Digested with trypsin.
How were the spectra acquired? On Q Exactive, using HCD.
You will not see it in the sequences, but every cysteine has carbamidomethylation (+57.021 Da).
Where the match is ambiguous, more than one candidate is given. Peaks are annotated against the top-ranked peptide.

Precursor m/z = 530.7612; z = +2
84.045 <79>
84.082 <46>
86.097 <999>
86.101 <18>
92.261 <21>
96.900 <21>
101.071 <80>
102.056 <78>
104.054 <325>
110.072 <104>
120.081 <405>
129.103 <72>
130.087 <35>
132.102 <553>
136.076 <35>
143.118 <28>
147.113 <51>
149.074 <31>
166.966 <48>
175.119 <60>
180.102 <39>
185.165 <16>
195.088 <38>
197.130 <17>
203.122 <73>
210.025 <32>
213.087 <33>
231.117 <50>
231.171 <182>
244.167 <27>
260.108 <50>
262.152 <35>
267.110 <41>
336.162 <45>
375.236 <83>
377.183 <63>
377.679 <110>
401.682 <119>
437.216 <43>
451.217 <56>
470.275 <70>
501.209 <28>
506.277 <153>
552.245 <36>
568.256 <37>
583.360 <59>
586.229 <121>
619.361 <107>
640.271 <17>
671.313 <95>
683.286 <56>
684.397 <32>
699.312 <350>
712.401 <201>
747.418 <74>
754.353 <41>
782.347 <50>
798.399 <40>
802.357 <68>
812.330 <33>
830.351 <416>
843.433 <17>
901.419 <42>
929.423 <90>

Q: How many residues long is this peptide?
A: It contains 9 residues.

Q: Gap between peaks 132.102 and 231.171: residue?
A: Spacing 99.069 -> valine (V), residue mass 99.068.

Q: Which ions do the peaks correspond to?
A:
y1 +L: 132.10
y2 +V: 231.17
b5: 586.23
b6 +I: 699.31
b7 +M: 830.35
b8 +V: 929.42
a6: 671.31
a7: 802.36
int(HG): 195.09
int(MV-28): 203.12
int(MV): 231.12
int(EH): 267.11
int(EHGI): 437.22
immonium E-18: 84.05
immonium L/I: 86.10
immonium E: 102.06
immonium M: 104.05
immonium H: 110.07
immonium F: 120.08

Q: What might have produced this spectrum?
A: {"FDEHGIMVL": "95%"}

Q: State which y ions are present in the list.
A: y1 and y2.